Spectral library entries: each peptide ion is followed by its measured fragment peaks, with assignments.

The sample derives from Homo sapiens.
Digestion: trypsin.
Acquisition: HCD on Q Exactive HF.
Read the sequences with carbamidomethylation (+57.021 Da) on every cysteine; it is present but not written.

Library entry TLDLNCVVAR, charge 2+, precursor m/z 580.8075
101.071 Th / 91
105.162 Th / 16
110.072 Th / 18
120.081 Th / 24
129.102 Th / 16
130.086 Th / 15
136.076 Th / 18
142.123 Th / 41
143.118 Th / 60
147.113 Th / 28
155.118 Th / 18
169.134 Th / 17
173.129 Th / 95
175.119 Th / 106 y1
183.113 Th / 21
185.165 Th / 16
187.108 Th / 48
187.144 Th / 1000 a2
197.128 Th / 15 b2-H2O
201.123 Th / 132 int. LD-CO
213.160 Th / 16
215.102 Th / 14
215.139 Th / 188 b2
229.118 Th / 73 int. LD
243.134 Th / 16
246.156 Th / 69 y2
258.145 Th / 35
259.093 Th / 24
275.081 Th / 19 int. NC
276.155 Th / 28
277.119 Th / 18
278.122 Th / 29
298.140 Th / 44
312.155 Th / 20 b3-H2O
316.150 Th / 38
330.166 Th / 199 b3
345.225 Th / 66 y3
358.161 Th / 16
372.175 Th / 23
374.149 Th / 18 int. NCV
375.223 Th / 41
401.613 Th / 15
415.610 Th / 25
444.293 Th / 67 y4
458.153 Th / 27
471.245 Th / 15
473.188 Th / 23
488.308 Th / 33
503.192 Th / 14 int. DLNC
514.696 Th / 18
560.220 Th / 18
586.271 Th / 23
604.324 Th / 121 y5
617.351 Th / 23
673.303 Th / 21
701.339 Th / 34 y6-NH3
718.367 Th / 235 y6
746.394 Th / 62
831.451 Th / 171 y7
845.461 Th / 30
929.455 Th / 34 y8-NH3
946.478 Th / 490 y8
960.489 Th / 46
1047.521 Th / 60
Confidence: firm